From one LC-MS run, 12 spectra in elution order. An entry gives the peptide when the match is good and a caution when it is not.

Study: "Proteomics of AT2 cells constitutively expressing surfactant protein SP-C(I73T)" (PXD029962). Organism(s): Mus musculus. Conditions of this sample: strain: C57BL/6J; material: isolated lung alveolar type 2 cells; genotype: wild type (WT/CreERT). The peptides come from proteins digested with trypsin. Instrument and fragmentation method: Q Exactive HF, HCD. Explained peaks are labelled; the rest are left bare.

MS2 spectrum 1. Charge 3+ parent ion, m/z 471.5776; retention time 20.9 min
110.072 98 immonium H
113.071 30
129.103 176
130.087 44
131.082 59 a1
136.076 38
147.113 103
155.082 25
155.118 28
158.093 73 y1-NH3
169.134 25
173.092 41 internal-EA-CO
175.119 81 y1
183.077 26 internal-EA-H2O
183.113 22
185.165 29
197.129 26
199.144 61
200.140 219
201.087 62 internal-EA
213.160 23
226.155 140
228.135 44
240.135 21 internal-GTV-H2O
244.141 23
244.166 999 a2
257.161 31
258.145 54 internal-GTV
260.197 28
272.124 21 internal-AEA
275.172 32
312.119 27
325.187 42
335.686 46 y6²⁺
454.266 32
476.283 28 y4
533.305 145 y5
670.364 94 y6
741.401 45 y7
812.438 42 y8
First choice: [+57.0215]-TIEAEAAHGTVTR [doubtful, 35%] / TIE[+57.0215]AEAAHGTVTR [doubtful, 15%] / TIEAE[+57.0215]AAHGTVTR [doubtful, 15%] / other [doubtful, 35%]

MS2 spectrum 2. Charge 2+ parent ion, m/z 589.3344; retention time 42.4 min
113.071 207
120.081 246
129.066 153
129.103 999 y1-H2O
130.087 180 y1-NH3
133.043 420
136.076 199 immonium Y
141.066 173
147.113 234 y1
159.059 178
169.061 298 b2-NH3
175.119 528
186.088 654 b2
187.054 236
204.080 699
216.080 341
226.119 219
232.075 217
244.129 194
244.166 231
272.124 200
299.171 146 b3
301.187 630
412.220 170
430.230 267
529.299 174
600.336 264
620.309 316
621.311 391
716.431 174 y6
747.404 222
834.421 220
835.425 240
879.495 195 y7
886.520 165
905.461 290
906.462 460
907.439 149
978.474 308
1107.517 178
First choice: GQLYKEQLAK [leaning, 75%] / other [doubtful, 25%]

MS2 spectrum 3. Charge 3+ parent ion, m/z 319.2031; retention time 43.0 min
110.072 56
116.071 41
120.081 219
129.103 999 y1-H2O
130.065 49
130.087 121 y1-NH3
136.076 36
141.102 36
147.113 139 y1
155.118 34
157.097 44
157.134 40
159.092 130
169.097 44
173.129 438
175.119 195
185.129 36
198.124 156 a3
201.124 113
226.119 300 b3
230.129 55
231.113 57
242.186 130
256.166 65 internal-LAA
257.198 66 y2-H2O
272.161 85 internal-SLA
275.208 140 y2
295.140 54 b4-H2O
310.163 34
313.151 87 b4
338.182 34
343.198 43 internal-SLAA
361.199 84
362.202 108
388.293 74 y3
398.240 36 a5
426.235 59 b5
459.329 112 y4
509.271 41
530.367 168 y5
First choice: S[-18.0106]GVSLAALKK [leaning, 65%] / SGVS[-18.0106]LAALKK [doubtful, 20%] / other [doubtful, 15%]

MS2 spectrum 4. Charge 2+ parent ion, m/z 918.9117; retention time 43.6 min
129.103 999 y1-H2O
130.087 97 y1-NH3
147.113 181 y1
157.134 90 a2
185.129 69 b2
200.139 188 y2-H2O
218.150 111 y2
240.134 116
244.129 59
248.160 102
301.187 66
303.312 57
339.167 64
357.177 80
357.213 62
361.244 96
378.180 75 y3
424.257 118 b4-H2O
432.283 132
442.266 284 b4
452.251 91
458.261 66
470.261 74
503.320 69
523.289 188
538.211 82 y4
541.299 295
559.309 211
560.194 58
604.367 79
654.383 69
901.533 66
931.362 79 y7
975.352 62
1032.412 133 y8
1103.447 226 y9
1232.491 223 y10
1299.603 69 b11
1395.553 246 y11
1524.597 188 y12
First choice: LAKEYEATLEEC[+57.0215]C[+57.0215]AK, carrying a sodium ion in place of a proton (+21.982 Da) at an undetermined site [fairly confident, 90%]

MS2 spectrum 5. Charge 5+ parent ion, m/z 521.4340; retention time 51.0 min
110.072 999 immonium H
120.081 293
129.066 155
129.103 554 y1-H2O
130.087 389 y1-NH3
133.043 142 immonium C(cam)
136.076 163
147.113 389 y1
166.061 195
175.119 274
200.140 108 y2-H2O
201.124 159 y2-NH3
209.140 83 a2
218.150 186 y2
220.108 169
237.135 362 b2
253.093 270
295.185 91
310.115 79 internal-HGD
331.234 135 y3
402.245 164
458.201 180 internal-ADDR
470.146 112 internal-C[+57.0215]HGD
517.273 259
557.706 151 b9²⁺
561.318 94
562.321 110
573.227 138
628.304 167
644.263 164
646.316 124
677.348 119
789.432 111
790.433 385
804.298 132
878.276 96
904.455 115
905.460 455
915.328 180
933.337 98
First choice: VHKEC[+47.9847]C[+57.0215]HGDLLEC[+57.0215]ADDRADLAK [doubtful, 35%] / other [leaning, 65%]

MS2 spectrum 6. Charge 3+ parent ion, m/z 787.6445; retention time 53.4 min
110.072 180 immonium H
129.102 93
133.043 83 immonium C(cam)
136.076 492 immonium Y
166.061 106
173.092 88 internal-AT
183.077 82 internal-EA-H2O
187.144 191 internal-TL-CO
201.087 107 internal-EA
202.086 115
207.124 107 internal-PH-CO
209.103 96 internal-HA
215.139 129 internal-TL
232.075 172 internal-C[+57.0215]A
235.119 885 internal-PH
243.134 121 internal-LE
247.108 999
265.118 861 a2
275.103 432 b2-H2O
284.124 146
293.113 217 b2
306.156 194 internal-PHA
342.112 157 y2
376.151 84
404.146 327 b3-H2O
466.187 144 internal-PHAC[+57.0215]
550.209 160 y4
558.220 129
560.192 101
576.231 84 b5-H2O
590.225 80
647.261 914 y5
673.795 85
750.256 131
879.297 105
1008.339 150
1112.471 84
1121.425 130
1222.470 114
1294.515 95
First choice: EYEATLEEC[+57.0215]C[+57.0215]AKDDPHAC[+57.0215]Y [tentative, 60%] / other [tentative, 40%]

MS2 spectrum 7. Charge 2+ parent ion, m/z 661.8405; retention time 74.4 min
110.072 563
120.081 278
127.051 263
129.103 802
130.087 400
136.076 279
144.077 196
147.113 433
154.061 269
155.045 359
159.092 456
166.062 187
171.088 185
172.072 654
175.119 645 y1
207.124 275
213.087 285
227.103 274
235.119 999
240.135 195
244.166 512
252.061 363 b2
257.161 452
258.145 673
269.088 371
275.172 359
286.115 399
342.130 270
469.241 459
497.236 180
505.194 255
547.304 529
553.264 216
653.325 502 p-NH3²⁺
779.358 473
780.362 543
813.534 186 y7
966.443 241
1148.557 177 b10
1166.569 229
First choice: NDEELNKLLGR, carrying a sodium ion in place of a proton (+21.982 Da) at an undetermined site [doubtful, 20%] / RSQEEAPGHRR [doubtful, 15%] / other [leaning, 65%]

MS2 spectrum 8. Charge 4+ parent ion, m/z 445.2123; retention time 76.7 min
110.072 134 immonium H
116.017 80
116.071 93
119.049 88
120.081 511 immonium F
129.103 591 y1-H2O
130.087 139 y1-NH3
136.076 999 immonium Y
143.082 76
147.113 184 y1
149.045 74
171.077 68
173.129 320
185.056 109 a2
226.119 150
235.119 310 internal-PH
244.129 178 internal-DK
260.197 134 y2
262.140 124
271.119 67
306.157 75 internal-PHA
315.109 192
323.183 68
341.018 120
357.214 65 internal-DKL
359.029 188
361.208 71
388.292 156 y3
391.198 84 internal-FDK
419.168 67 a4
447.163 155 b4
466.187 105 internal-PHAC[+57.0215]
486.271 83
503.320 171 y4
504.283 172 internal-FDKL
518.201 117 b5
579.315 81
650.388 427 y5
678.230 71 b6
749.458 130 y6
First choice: D[-18.0106]DPHAC[+57.0215]YSTVFDKLK [tentative, 40%] / DD[-18.0106]PHAC[+57.0215]YSTVFDKLK [tentative, 40%] / other [doubtful, 20%]

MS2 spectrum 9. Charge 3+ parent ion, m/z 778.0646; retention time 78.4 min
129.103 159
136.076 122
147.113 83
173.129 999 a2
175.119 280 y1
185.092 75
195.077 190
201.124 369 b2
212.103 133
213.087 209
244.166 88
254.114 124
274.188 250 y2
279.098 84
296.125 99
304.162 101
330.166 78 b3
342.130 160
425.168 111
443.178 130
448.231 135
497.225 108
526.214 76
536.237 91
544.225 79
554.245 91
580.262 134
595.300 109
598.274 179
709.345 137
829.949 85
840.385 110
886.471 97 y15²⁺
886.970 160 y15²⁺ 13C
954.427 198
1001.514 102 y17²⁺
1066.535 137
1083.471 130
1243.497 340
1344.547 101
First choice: SLETENSALQLQVTEREEVR via the M+1 peak [tentative, 50%] / SLETENSALQLQ[+0.9840]VTEREEVR [doubtful, 15%] / SLETENSALQ[+0.9840]LQVTEREEVR [doubtful, 10%] / other [doubtful, 25%]

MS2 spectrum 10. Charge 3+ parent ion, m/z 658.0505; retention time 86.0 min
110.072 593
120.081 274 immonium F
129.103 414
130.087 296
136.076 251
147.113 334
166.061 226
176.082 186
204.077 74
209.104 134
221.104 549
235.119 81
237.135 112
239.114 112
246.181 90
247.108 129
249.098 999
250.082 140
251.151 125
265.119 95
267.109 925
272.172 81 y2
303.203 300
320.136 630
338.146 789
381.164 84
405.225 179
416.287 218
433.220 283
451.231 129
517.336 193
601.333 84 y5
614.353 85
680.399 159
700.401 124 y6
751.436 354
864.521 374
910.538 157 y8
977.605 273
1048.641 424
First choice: KILGN[+0.9840]KATFSPIVTVEPR via the M+1 peak [tentative, 60%] / other [tentative, 40%]

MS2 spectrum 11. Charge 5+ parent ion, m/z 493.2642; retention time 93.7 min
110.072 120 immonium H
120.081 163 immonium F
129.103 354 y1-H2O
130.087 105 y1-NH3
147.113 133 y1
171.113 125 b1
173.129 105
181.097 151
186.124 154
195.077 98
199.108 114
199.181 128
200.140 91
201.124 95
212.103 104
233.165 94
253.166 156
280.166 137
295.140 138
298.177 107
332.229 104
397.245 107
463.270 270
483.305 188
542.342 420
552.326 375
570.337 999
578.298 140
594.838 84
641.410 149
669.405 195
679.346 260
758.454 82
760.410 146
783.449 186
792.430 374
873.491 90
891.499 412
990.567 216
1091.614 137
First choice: [+57.0215]-LFTFHADIC[+57.0215]TLPDTEKQIKK [doubtful, 20%] / LFTFHADIC[+57.0215]TLPDTEKQIK[+57.0215]K [doubtful, 15%] / GLQHPNIVRFYDSWESTVKGK via the M+1 peak [doubtful, 5%] / other [tentative, 60%]

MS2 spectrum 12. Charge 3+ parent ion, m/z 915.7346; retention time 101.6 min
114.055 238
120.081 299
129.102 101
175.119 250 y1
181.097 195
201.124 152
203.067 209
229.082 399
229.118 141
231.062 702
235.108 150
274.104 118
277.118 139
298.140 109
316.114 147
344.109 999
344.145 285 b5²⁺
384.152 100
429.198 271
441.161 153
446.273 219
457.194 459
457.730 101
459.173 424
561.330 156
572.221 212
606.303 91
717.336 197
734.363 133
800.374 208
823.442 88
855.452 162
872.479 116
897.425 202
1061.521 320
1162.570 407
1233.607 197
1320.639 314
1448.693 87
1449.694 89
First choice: QEHYEEEEDEEDGAAVAEKSHRR via the M+2 peak [tentative, 50%] / IGPMSSPVSASYPRC[+57.0215]EM[+15.9949]RMC[+57.0215]EQR [doubtful, 15%] / other [doubtful, 35%]